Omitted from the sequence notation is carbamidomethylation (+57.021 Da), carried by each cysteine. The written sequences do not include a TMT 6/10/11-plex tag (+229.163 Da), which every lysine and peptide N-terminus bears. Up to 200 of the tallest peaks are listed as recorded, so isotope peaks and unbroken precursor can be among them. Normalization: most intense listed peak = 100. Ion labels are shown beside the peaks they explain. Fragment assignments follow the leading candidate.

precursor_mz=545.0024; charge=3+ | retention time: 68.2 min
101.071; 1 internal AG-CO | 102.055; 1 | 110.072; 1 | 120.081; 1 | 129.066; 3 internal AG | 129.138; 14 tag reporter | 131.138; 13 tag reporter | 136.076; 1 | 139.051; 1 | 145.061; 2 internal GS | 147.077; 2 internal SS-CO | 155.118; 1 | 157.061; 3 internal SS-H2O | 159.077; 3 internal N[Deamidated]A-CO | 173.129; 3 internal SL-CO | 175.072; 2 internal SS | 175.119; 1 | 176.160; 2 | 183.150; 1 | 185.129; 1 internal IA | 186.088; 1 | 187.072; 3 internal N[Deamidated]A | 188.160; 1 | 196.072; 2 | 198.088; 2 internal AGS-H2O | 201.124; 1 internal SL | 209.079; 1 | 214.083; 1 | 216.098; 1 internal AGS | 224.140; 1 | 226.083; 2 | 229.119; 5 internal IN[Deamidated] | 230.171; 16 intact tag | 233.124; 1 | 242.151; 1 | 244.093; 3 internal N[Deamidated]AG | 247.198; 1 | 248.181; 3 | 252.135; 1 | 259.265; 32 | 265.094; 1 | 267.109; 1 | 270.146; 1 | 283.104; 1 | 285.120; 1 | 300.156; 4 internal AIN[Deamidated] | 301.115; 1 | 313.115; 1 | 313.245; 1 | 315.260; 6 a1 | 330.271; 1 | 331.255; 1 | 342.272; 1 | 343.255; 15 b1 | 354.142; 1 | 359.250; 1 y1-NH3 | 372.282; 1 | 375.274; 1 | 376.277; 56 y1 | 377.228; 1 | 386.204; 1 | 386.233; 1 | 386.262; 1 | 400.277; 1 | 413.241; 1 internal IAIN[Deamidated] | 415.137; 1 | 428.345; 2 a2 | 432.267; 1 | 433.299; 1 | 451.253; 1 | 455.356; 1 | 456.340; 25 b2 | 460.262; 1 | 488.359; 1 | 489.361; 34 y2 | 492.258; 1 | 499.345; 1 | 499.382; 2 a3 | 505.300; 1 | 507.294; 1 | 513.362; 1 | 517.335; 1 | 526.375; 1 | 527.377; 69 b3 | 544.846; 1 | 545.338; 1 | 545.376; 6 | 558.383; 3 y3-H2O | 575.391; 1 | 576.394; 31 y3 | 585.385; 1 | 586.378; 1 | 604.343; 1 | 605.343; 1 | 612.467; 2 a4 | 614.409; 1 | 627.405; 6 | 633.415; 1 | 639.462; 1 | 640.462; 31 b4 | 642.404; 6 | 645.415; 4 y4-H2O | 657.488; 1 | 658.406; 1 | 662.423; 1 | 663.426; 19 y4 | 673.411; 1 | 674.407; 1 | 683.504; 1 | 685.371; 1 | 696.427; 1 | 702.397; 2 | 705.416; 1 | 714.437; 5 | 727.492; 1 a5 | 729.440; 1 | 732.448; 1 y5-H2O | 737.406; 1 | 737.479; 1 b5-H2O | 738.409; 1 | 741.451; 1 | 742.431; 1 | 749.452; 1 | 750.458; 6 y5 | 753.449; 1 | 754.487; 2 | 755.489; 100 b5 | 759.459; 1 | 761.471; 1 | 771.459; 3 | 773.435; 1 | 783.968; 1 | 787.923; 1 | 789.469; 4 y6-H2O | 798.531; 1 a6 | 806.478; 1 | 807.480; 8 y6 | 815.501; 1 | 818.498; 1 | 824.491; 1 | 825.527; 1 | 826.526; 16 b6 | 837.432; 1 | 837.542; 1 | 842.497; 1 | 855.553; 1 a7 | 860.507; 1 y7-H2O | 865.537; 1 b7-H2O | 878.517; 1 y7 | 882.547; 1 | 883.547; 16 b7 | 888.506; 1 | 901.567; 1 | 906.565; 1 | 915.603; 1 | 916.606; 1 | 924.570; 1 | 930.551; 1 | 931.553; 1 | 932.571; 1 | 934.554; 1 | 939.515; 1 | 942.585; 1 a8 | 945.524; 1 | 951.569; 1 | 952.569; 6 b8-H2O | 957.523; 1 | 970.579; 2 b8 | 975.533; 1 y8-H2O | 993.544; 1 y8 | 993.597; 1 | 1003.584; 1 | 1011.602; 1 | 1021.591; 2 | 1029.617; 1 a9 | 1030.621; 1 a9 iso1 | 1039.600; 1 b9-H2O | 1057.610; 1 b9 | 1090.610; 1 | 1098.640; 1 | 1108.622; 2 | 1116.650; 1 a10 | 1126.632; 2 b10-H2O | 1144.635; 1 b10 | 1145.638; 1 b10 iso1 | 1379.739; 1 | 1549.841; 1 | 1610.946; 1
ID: IIAIN[Deamidated]AGSSSLK
Conf.: high, 99%
Also possible: n/a
Modified residues: deamidation on N5
Calculated mass: 1631.9864 Da
Bonds covered: 11 of 11
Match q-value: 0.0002
Observed mass: 1631.985 Da
Residues the ladder does not order: none

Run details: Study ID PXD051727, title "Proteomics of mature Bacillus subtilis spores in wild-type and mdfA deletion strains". Biological source: Bacillus subtilis PY79. Recorded for this sample: strain: PY79; material: mature spores; extract: high pH reversed-phase peptide fraction; fraction: 6. Protease: trypsin. These spectra were measured on Orbitrap Fusion.